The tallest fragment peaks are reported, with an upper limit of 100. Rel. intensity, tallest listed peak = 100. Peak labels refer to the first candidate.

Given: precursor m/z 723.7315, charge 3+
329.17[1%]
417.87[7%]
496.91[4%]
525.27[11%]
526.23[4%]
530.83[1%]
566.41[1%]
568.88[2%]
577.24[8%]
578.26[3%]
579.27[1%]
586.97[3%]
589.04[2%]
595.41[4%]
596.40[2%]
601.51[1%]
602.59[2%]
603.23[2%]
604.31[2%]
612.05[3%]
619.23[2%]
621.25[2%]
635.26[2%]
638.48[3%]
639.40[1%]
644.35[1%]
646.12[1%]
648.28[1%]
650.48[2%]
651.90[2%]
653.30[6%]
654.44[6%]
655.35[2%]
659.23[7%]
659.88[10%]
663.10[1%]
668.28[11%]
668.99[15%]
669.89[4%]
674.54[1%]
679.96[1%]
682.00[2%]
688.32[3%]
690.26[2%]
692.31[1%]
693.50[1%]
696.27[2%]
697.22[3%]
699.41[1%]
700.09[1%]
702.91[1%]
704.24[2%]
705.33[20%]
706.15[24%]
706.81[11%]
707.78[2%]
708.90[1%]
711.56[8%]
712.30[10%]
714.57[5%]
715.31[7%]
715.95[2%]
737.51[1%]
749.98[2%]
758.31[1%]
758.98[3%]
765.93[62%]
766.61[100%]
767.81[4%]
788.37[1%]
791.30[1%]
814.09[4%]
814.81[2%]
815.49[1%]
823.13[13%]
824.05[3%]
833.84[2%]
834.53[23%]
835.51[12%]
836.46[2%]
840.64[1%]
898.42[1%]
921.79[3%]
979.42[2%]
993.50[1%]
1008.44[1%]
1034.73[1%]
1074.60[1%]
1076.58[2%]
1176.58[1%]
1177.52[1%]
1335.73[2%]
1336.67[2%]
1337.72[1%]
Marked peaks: 525.27: y5; 834.53: y8 +PVL; 417.87: y8(2+); 612.05: b12(2+); 1335.73: b13 +L; 668.28: b13(2+); 766.61: b15(2+) +PV; 823.13: b16(2+) +L; 814.09: b16-H2O(2+); 526.23: y5 M+1; 835.51: y8 M+1; 1336.67: b13 M+1
Call: GVM(ox)DAHGPLLQSLPVLPVPGR, probability 90%
Chemical formula: C97H161N27O27S
Calculated monoisotopic mass: 2168.1776 Da
Precursor mass error: -2.3 ppm
Bond coverage: 4 of 20
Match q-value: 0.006
Protein's organism: Chlamydomonas reinhardtii
Observed mass: 2168.173 Da
Order not shown by the fragments: G1-S12, P14-V15, P17-R21

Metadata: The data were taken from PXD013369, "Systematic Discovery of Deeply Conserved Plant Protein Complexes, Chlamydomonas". The biological material was derived from Chlamydomonas reinhardtii. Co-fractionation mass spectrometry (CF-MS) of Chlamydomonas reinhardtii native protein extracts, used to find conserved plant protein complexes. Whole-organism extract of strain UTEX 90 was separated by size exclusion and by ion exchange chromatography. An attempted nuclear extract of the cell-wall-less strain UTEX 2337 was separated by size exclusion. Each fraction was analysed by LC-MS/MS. Sample conditions: run type: fraction series; strain: UTEX 2337 (cell wall-less); material: whole cells; extract: nuclear extract (CelLytic PN kit); method: size exclusion fractionation (BioSep-SEC-s4000), Orbitrap Fusion; fraction: 14. The protease here was trypsin. Expect fragment mass errors of up to 0.5 m/z.